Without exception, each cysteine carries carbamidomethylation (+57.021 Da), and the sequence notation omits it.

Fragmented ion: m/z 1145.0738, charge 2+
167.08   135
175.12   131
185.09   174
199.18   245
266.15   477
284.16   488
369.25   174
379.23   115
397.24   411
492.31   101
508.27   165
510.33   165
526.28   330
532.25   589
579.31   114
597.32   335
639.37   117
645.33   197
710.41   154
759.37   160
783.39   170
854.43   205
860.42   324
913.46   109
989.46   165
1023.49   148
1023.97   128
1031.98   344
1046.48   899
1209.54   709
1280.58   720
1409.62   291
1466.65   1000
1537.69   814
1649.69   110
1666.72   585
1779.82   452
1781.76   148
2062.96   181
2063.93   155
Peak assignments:
  175.12 y1 +R
  532.25 y5
  645.33 y6 +I
  759.37 y7 +N
  860.42 y8 +T
  989.46 y9 +E
  1046.48 y10 +G
  1209.54 y11 +Y
  1280.58 y12 +A
  1409.62 y13 +E
  1466.65 y14 +G
  1537.69 y15 +A
  1666.72 y16 +E
  1779.82 y17 +L
  2062.96 y20 +PSV
  1031.98 y20++
  510.33 b5
  1649.69 y16-NH3
  492.31 b5-H2O
  199.18 a2
  167.08 internal PS-H2O
  185.09 internal PS
  266.15 internal PSV-H2O
  284.16 internal PSV
  397.24 internal IPSV
  526.28 internal PSVLE
  597.32 internal PSVLEA
Candidate: LIPSVLEAGEAYGETNIGNGER (0.99)
Modified residues: none; Monoisotopic mass: 2288.1285 Da; Precursor error: +2.0 ppm; Matched intensity: 85%; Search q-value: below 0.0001; Measured neutral mass: 2288.133 Da; Residues whose order the peaks leave open: P3-V5, G18-E21

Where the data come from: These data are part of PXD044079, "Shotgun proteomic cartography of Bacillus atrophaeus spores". In terms of species, the sample is from Bacillus atrophaeus ATCC 9372. Recorded for this sample: strain: ATCC 9372; material: spores; extract: SDS-PAGE single band, trypsin digest. The digestion used trypsin. Note that the instrument was Q Exactive HF.